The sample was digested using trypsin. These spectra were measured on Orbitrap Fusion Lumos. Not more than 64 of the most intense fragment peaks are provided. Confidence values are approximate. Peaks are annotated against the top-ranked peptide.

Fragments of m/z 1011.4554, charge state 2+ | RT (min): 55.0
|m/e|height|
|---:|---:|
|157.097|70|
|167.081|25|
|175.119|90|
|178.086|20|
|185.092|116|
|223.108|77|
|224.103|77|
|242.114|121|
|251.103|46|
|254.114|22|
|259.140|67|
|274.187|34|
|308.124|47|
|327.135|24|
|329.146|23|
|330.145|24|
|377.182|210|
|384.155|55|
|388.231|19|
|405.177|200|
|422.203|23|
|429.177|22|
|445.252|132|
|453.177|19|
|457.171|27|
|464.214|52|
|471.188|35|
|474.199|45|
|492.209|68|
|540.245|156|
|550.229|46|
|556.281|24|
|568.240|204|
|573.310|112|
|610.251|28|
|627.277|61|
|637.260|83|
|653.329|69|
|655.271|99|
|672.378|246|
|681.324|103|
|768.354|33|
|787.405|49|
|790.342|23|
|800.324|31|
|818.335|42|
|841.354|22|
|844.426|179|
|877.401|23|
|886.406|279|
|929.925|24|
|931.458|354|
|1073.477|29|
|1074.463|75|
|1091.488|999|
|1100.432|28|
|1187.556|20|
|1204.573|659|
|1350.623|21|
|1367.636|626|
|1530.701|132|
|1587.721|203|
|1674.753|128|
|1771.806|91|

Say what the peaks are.
y1 (175.119); y2 (274.187); y3 (388.231); y4 (445.252); y5 (573.310); y6 (672.378); y7 (787.405); y8 (844.426); y9 (931.458); y10 (1091.488); y11 (1204.573); y12 (1367.636); y13 (1530.701); y14 (1587.721); y15 (1674.753); y16 (1771.806); y16++ (886.406); y17++ (929.925); b2 (251.103); b5 (492.209); b6 (655.271); b7 (818.335); y5-NH3 (556.281); y10-H2O (1073.477); y10-NH3 (1074.463); y11-NH3 (1187.556); y16-H2O++ (877.401); b3-H2O (330.145); b5-H2O (474.199); b6-H2O (637.260); b7-H2O (800.324); a2 (223.108); a5 (464.214); a6 (627.277); a7 (790.342); int. SP-CO (157.097); int. SP-H2O (167.081); int. SP (185.092); int. PSG-H2O (224.103); int. PSG (242.114); int. SGY (308.124); int. YY (327.135); int. SPSG (329.146); int. GYY (384.155); int. PSGY (405.177); int. SGYY (471.188); int. PSGYY (568.240); int. PSGYYI (681.324)

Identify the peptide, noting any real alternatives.
YSPSGYYIC[Carbamidomethyl]SGDVQGNVR
Est. probability: 99%

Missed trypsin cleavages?
No.

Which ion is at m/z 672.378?
What appears at m/z 672.378 is y6, namely the last 6 residues (VQGNVR), charge 1+.

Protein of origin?
WD repeat protein (EHI_118160, C4LZ00), residues 68 to 85 (other genes whose proteins hold it: 2).